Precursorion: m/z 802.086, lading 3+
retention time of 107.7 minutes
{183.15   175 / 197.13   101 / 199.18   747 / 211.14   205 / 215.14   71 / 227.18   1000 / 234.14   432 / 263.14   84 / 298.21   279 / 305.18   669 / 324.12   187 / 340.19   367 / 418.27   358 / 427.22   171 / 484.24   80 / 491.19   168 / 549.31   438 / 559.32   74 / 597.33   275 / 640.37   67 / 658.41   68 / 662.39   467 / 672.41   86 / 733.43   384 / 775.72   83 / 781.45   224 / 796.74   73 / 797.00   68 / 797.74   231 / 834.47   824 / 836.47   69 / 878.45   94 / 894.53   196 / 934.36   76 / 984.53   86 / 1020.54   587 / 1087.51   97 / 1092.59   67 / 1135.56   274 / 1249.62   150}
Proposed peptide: LLAPLESGIFNNDGETALMIASK [secure]
Modified residues: none | Calculated mass: 2403.2356 Da | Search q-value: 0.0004 | Taxon: Giardia intestinalis | Precursor neutral mass: 2403.236 Da | Residues the ladder does not order: P4-G8, F10-N11, G14-E15, S22-K23
Fragment assignments:
{183.15   175 [int. PL-CO] / 197.13   101 [unassigned] / 199.18   747 [a2] / 211.14   205 [int. PL] / 215.14   71 [unassigned] / 227.18   1000 [b2] / 234.14   432 [y2] / 263.14   84 [unassigned] / 298.21   279 [b3] / 305.18   669 [y3] / 324.12   187 [unassigned] / 340.19   367 [int. PLE] / 418.27   358 [y4] / 427.22   171 [unassigned] / 484.24   80 [int. PLESG] / 491.19   168 [int. FNND] / 549.31   438 [y5] / 559.32   74 [unassigned] / 597.33   275 [int. PLESGI] / 640.37   67 [unassigned] / 658.41   68 [unassigned] / 662.39   467 [y6] / 672.41   86 [unassigned] / 733.43   384 [y7] / 775.72   83 [unassigned] / 781.45   224 [b8] / 796.74   73 [unassigned] / 797.00   68 [unassigned] / 797.74   231 [unassigned] / 834.47   824 [y8] / 836.47   69 [unassigned] / 878.45   94 [unassigned] / 894.53   196 [b9] / 934.36   76 [unassigned] / 984.53   86 [unassigned] / 1020.54   587 [y10] / 1087.51   97 [unassigned] / 1092.59   67 [unassigned] / 1135.56   274 [y11] / 1249.62   150 [y12]}

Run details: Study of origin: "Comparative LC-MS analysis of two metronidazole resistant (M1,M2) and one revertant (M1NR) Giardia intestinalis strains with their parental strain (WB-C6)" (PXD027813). Sampled organism(s): Giardia lamblia ATCC 50803. Recorded for this sample: material: trophozoite cells; medium: TYI-S-33; strain: WB-C6; genotype: parental, metronidazole sensitive. Digestion of the proteins employed trypsin. Acquisition details: instrument Q Exactive Plus, fragmentation HCD.